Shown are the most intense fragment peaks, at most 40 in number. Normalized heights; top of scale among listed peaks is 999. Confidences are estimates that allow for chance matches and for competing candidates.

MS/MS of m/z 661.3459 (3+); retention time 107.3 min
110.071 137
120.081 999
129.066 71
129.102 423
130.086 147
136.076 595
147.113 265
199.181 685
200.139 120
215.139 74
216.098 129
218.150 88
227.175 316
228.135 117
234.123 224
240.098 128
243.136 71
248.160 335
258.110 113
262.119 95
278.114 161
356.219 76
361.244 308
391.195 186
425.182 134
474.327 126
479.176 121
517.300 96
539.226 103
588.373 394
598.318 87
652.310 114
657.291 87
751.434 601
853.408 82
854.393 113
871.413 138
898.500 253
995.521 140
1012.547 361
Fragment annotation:
y1 +K 147.113
y2 +T 248.160
y3 +L 361.244
y4 +I 474.327
y5 +N 588.373
y6 +Y 751.434
y7 +F 898.500
y8 +N 1012.547
b2 +II 227.175
b3 +E 356.219
b5 +QN 598.318
b8 +TDG 871.413
y1-H2O 129.102
y1-NH3 130.086
y8-NH3 995.521
b8-H2O 853.408
b8-NH3 854.393
a2 199.181
int. NI-CO 200.139
int. LT 215.139
int. NT 216.098
int. NI 228.135
int. NF-CO 234.123
int. EQ-H2O 240.098
int. EQ 258.110
int. NF 262.119
int. YN 278.114
int. YNI 391.195
int. NFY 425.182
int. NFYN 539.226
imm(F) 120.081
imm(Y) 136.076
Rank 1: IIEQNTDGVNFYNILTK (near certain)
Mods: none
Molecular formula: C89H140N22O29
Theoretical neutral mass: 1981.0157 Da
Precursor error: +0.1 ppm
Explained intensity: 91%
Cleavages seen: 12 of 16
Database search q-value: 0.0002
Observed mass: 1981.016 Da
Residues the ladder does not order: Q4-N5, T6-G8

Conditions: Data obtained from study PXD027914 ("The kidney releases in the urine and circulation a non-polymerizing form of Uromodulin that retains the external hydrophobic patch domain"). The origin of the sample is Homo sapiens. The sample: material: urine; method: Orbitrap Exploris 480, FAIMS 3 compensation voltages, 180 min gradient. Protein cleavage by trypsin. The technique used to fragment the peptides was HCD.